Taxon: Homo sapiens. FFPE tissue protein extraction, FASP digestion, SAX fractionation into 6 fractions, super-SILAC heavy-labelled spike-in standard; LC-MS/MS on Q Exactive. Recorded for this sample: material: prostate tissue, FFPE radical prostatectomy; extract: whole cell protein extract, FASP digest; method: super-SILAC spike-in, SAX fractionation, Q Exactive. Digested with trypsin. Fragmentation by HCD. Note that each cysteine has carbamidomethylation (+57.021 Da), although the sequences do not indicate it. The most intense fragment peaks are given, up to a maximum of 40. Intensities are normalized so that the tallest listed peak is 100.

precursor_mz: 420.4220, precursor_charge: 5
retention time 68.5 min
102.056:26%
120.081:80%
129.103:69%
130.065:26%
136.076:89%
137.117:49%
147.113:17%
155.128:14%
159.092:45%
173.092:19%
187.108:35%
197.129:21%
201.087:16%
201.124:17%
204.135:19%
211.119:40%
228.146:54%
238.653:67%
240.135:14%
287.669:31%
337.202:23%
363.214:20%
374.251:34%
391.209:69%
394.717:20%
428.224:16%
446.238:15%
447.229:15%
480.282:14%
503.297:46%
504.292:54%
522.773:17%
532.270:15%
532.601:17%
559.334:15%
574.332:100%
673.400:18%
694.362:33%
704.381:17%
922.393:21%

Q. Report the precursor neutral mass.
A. The calculation (m/z − 1.00728) × 5 returns 2097.074 Da.

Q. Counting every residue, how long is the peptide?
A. It contains 17 residues.

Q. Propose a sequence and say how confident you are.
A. ARYLAEKYEWDVAEARK
Confidence: very strong

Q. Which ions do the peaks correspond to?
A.
- y1+, 147.113
- y3+, 374.251
- y4+, 503.297
- y5+, 574.332
- y5++, 287.669
- y6+, 673.400
- y6++, 337.202
- y7++, 394.717
- y13+++, 532.270
- b2+, 228.146
- b3+, 391.209
- b4+, 504.292
- b13+++, 532.601
- y1-H2O+, 129.103
- b2-NH3+, 211.119
- a3+, 363.214
- int. AE-CO, 173.092
- int. AE, 201.087
- int. AEAR, 428.224
- Imm-E, 102.056
- Imm-Y, 136.076
- Imm-W, 159.092

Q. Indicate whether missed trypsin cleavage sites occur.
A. 3; cleavage was missed after R2, K7 and R16.

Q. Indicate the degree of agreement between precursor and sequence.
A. Theoretical m/z 420.4201; mass error +4.4 ppm.

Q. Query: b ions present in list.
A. b2, b3, b4 and b13.